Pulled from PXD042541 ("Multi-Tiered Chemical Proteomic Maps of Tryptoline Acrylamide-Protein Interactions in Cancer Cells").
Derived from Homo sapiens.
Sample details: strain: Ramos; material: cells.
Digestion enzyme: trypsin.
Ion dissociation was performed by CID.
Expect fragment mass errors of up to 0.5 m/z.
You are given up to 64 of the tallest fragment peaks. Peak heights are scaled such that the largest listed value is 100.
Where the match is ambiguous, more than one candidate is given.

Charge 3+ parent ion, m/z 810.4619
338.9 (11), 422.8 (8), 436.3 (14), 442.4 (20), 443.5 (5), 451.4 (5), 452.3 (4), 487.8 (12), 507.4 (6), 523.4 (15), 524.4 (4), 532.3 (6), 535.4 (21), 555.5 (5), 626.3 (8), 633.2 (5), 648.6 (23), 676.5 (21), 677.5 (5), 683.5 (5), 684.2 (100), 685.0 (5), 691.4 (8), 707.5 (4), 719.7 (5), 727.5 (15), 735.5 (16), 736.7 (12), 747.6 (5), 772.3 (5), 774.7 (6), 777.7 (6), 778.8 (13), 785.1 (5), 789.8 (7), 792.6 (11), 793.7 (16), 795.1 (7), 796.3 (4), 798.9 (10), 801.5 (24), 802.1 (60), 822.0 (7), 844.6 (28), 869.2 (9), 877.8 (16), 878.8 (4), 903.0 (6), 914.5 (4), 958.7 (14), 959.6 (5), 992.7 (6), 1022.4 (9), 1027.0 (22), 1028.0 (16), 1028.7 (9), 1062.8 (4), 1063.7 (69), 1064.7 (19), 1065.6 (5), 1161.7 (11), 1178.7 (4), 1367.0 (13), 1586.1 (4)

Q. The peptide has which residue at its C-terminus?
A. Lysine (K).

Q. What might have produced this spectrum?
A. (tmtpro)-VQGASSSAAPPTLNPAPQK(tmtpro)
Posterior probability: 99%

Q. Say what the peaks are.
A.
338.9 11 y3++
422.8 8 y5++
436.3 14 ?
442.4 20 ?
443.5 5 ?
451.4 5 y1
452.3 4 ?
487.8 12 ?
507.4 6 ?
523.4 15 b9-H2O++
524.4 4 ?
532.3 6 ?
535.4 21 ?
555.5 5 ?
626.3 8 ?
633.2 5 ?
648.6 23 ?
676.5 21 y3
677.5 5 y3 M+1
683.5 5 ?
684.2 100 y10++
685.0 5 ?
691.4 8 ?
707.5 4 ?
719.7 5 y11++
727.5 15 b13-H2O++
735.5 16 ?
736.7 12 ?
747.6 5 ?
772.3 5 ?
774.7 6 ?
777.7 6 ?
778.8 13 ?
785.1 5 ?
789.8 7 ?
792.6 11 ?
793.7 16 b14++
795.1 7 ?
796.3 4 ?
798.9 10 y13++
801.5 24 ?
802.1 60 ?
822.0 7 ?
844.6 28 y5
869.2 9 ?
877.8 16 b16++
878.8 4 ?
903.0 6 ?
914.5 4 ?
958.7 14 y6
959.6 5 y6 M+1
992.7 6 b8
1022.4 9 ?
1027.0 22 ?
1028.0 16 ?
1028.7 9 ?
1062.8 4 ?
1063.7 69 b9
1064.7 19 b9 M+1
1065.6 5 ?
1161.7 11 ?
1178.7 4 ?
1367.0 13 y10
1586.1 4 b14

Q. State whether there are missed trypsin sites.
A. Missed cleavages: none.

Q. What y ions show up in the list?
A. y1, y3, y5, y6, y10, y11 and y13.

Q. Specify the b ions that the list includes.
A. b8, b9, b14 and b16.